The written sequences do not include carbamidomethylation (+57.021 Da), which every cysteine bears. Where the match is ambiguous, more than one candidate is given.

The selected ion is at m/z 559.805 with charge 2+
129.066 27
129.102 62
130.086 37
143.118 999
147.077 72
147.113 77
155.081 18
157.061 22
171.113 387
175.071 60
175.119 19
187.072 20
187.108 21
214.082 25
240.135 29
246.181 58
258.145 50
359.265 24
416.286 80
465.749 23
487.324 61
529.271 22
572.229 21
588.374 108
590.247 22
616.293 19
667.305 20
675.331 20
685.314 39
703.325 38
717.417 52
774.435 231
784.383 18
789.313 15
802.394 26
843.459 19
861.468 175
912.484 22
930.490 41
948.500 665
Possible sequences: {"AVSSGQ(+0.98)TAGLVK": "almost certain"}
Mods: deamidation on Q6
Theoretical neutral mass: 1117.5979 Da
Matched intensity: 93%
Bonds covered: 10 of 11
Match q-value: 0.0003
Assigned peaks:
int(AG) 129.066
y1-H2O 129.102
y1-NH3 130.086
a2 143.118
int(SS-CO) 147.077
y1 147.113
int(SS-H2O) 157.061
b2 171.113
int(SS) 175.071
int(GQ(+0.98)) 187.072
int(VS) 187.108
b3-H2O 240.135
y2 246.181
b3 258.145
y3 359.265
y4 416.286
y10-H2O++ 465.749
y5 487.324
y6 588.374
a8 675.331
b8-H2O 685.314
b8 703.325
y7 717.417
y8 774.435
y9-H2O 843.459
y9 861.468
y10-H2O 930.490
y10 948.500

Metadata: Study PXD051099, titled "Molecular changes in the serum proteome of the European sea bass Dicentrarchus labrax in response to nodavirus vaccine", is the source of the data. This one is from Dicentrarchus labrax. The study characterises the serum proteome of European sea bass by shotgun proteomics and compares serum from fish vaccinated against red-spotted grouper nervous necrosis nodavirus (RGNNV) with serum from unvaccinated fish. Sample conditions: material: blood serum. Proteolytic enzyme: trypsin. Acquisition was done on Orbitrap Exploris 480.